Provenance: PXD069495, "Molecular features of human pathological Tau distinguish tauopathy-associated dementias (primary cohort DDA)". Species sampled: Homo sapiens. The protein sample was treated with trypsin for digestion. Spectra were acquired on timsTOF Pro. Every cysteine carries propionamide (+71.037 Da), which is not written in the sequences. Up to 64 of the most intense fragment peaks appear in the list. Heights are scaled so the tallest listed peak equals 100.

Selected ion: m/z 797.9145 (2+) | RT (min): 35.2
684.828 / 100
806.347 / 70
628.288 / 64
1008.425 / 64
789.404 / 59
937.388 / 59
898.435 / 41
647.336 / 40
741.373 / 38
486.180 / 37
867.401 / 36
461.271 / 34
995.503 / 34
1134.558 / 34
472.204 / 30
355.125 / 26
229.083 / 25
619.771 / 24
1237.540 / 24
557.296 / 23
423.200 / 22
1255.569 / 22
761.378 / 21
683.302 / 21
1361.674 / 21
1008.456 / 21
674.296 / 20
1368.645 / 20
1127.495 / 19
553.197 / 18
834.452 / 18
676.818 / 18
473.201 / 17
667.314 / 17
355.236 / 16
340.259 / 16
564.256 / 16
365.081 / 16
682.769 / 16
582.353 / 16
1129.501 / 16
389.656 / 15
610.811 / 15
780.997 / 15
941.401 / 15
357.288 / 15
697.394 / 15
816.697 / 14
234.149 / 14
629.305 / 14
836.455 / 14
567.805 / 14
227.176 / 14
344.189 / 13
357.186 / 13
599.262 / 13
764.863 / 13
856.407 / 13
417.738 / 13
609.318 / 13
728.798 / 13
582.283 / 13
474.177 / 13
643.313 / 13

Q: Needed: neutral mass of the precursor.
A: 1593.814 Da, found by subtracting 1.00728 from the m/z and multiplying the difference by 2.

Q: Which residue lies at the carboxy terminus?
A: K = lysine.

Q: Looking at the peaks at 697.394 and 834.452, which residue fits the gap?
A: The match is histidine (H): gap 137.058, residue mass 137.059.

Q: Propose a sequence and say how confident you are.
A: LLLQNDHNADVQSK 0.99

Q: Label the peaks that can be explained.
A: y2 at 234.149, y4 at 461.271, y6 at 647.336, y7 at 761.378, y8 at 898.435, y10 at 1127.495, y10^2 at 564.256, y11 at 1255.569, y11^2 at 628.288, y12 at 1368.645, y12^2 at 684.828, y13^2 at 741.373, b2 at 227.176, b3 at 340.259, b5 at 582.353, b6 at 697.394, b7 at 834.452, b10 at 1134.558, b12 at 1361.674, y3-18 at 344.189, y11-18 at 1237.540, y11-17^2 at 619.771, prec-17^2 at 789.404, int(LLQ) at 355.236

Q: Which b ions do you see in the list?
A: b2, b3, b5, b6, b7, b10 and b12.

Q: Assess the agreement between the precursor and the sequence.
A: Theoretical m/z 797.9128; mass error +2.1 ppm.